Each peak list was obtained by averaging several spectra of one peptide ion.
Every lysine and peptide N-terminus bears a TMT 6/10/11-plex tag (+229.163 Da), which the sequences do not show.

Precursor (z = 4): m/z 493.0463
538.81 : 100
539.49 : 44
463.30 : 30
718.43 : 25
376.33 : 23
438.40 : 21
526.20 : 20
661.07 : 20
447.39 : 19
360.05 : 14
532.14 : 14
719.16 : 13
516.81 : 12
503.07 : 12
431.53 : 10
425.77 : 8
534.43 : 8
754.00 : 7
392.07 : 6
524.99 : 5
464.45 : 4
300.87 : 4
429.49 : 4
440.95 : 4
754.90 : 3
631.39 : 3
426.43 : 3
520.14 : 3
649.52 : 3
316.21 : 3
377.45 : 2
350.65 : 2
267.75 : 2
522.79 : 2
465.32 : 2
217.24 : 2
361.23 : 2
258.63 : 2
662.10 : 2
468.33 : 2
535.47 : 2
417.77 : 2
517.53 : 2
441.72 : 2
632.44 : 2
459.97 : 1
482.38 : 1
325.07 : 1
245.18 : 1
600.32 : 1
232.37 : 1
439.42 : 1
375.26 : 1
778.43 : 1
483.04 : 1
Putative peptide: RVDLHLLPFDASK (confidence 0.99)
Mods: only the fixed ones; Calculated mass: 1968.1562 Da; Bonds covered: 7 of 12; Order not shown by the fragments: R1-D3, L4-H5, P8-F9
Ions assigned: 267.75 is y3^2; 300.87 is b3^2; 376.33 is y1; 377.45 is y1 M+1; 425.77 is b5^2; 438.40 is y6-18^2; 447.39 is y6^2; 463.30 is y2; 464.45 is y2 M+1; 532.14 is b12^3; 534.43 is y3; 535.47 is y3 M+1; 538.81 is b7^2; 631.39 is y4-18; 632.44 is y4-18 M+1; 649.52 is y4; 661.07 is b9^2; 718.43 is b10^2; 754.00 is b11^2

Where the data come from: This sample is of Zea mays origin. Ions fragmented via CID. The fragment scans are low resolution (about ±0.5 m/z).